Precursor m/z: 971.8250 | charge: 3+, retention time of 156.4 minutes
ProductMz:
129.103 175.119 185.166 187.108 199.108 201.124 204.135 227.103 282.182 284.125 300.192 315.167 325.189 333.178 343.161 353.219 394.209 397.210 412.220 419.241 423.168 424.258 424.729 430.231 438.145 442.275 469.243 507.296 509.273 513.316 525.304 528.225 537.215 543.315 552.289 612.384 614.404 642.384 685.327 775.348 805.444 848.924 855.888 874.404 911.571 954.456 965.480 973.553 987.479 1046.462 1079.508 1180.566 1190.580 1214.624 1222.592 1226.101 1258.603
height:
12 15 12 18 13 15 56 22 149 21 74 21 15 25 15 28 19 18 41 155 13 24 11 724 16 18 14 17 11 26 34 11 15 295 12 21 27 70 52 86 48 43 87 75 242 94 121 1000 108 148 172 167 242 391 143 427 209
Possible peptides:
1) VSLVAATLRPETM[+15.9949]YGQTNC[+57.0215]YVLPEGK - 99%
Modifications: oxidation on M13 and carbamidomethylation on C19
Molecular formula: C127H205N33O41S2
Monoisotopic mass: 2912.4412 Da
Precursor mass error: +4.1 ppm
Explained intensity: 44%
Bond coverage: 12 of 25
Observed mass: 2912.453 Da
Stretches of unproven order: V1-S2, V4-A5, A6-T7, L8-R9, P10-Q16, T17-N18, Y20-V21, G25-K26
What each peak is:
y1-18: 129.103
b2: 187.108
internal-PE-28: 199.108
internal-SL: 201.124
y2: 204.135
internal-PE: 227.103
b3-18: 282.182
internal-PEG: 284.125
b3: 300.192
y3-18: 315.167
y3: 333.178
internal-LPEG: 397.210
y4-18: 412.220
internal-C[+57.0215]YV: 423.168
y4: 430.231
internal-NC[+57.0215]Y: 438.145
internal-ATLR: 442.275
y5-18: 525.304
internal-NC[+57.0215]YV: 537.215
y5: 543.315
b7: 642.384
y7: 805.444
b9: 911.571
y8: 965.480
y10: 1180.566
y21-64(2+): 1190.580
y21(2+): 1222.592

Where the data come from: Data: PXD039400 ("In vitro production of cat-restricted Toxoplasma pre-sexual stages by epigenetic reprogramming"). Species in the dataset: Homo sapiens and Toxoplasma gondii RH. Experimental condition: strain: RH AP2XII-1 mAID / AP2XI-2 mAID; material: infected human foreskin fibroblast cells; genotype: AP2XII-1 and AP2XI-2 conditional double knockdown (auxin-inducible degron); treatment: indole-3-acetic acid (AP2 depletion); time: 48 h; medium: DMEM with 10% fetal bovine serum. The peptides result from digestion with trypsin. What were the spectra measured on? Q Exactive HF.